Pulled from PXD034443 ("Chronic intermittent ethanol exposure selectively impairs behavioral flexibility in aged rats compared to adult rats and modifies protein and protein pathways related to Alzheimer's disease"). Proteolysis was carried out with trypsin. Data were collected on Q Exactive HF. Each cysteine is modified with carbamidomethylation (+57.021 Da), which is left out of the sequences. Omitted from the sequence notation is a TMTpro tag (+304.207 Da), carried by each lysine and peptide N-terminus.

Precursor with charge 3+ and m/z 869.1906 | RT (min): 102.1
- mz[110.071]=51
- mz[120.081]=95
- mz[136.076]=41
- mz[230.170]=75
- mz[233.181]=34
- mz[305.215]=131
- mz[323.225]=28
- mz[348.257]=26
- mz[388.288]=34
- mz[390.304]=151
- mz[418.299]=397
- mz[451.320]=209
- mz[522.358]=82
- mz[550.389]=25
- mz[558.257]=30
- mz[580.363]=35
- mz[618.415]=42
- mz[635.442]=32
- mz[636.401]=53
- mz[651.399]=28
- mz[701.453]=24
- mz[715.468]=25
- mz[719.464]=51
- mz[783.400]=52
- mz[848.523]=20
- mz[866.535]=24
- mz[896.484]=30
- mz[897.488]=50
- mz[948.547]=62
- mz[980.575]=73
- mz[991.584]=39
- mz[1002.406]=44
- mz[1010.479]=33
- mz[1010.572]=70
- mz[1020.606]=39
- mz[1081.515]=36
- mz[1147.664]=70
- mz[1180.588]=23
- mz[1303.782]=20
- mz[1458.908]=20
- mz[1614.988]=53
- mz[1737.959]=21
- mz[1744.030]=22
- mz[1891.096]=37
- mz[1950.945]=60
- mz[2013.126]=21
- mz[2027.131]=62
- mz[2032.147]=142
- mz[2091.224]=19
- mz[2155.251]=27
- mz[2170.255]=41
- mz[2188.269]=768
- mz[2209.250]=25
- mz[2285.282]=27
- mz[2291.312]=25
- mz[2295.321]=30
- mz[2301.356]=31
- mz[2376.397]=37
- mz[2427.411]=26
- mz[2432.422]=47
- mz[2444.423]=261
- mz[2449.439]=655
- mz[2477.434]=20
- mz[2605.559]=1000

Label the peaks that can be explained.
immonium F	120.081
cleaved tag	305.215
a1	390.304
b1	418.299
y1	451.320
y2	580.363
y3	651.399
b4	715.468
b6	991.584
y8	1147.664
b10	1458.908
y12	1614.988
y13	1744.030
y14	1891.096
y16	2091.224
b17	2155.251
y17-18	2170.255
y17	2188.269
precursor	2605.559

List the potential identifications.
IPSLFEIVVRPTGQLAEK (99%)

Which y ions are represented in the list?
y1, y2, y3, y8, y12, y13, y14, y16 and y17.

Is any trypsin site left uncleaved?
No missed sites.